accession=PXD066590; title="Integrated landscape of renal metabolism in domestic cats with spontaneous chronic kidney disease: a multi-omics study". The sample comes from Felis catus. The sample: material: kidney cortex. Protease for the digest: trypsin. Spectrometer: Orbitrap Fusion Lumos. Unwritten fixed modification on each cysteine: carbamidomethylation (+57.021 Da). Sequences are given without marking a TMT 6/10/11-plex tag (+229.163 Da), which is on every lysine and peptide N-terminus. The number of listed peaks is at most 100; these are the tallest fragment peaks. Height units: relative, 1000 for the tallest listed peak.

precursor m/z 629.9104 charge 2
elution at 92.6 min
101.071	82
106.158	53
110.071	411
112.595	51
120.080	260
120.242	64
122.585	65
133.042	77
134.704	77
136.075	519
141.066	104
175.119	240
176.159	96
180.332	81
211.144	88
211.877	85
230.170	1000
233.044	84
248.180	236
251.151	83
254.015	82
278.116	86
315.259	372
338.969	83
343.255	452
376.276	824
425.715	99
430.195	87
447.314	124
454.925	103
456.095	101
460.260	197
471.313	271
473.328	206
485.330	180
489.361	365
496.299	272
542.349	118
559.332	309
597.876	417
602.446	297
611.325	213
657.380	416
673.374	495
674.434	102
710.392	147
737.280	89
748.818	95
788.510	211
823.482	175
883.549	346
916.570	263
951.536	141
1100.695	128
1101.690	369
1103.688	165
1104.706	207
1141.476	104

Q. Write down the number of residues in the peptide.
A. 7 residues in total.

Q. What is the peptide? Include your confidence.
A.
- IQADILK, probability 98%

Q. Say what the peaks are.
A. immonium Q (101.071), whole tag (230.170), a(1) (315.259), b(1) (343.255), y(1) (376.276), b(2) (471.313), y(2) (489.361), b(3) (542.349), y(3) (602.446), b(4) (657.380), y(5) (788.510), b(6) (883.549), y(6) (916.570)
Likely interfering peptide: TEVNYTQLVDLHAR (3+, m/z 630.01): y(1) (175.119), b(2) (460.260), y(4) (496.299), b(3) (559.332), y(5) (611.325), b(4) (673.374), y(6) (710.392), y(7) (823.482), y(8) (951.536)